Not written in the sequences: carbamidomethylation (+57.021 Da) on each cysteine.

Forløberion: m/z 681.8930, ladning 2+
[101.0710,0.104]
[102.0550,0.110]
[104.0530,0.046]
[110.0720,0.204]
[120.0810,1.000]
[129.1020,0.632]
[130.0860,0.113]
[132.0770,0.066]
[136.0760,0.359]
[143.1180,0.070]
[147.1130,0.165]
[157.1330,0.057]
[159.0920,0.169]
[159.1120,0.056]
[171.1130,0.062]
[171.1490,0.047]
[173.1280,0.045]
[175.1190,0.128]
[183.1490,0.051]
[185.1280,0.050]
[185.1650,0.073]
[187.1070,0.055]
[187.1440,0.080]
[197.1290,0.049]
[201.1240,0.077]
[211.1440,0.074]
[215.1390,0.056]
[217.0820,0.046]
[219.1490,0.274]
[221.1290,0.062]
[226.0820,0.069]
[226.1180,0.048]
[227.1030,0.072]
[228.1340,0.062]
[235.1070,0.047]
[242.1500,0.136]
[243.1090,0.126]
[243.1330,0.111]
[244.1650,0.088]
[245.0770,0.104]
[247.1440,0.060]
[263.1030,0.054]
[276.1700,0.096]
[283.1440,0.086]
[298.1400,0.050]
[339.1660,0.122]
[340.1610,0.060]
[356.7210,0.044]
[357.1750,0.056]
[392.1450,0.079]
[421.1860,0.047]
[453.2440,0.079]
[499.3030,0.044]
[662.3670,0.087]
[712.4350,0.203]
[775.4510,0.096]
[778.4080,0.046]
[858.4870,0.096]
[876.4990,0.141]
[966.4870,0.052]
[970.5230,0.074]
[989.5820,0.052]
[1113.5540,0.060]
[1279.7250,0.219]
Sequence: KLWAYLTINQL
ID confidence: 0.85
Competing matches: none of these (0.15)
PTMs: none
Elemental formula: C66H103N15O16
Calculated mass: 1361.7707 Da
Precursor mass error: +0.5 ppm
Explained intensity: 20%
Bonds covered: 5 of 10
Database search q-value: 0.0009
Taxon: Homo sapiens
Interpreted peaks:
b4 499.3030
b5 662.3670
b6 775.4510
b7 876.4990
b8 989.5820
y2-H2O 242.1500
y2-NH3 243.1330
y3-NH3 357.1750
b7-H2O 858.4870
immonium Q 101.0710
immonium Y 136.0760
immonium W 159.0920

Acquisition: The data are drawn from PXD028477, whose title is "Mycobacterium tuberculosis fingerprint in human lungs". Organisms in this study: Homo sapiens and Mycobacterium tuberculosis H37Rv. Sample details: material: exhaled breath condensate; extract: total protein, trypsin digest. The sample was digested using trypsin. Spectra were acquired on Q Exactive HF-X.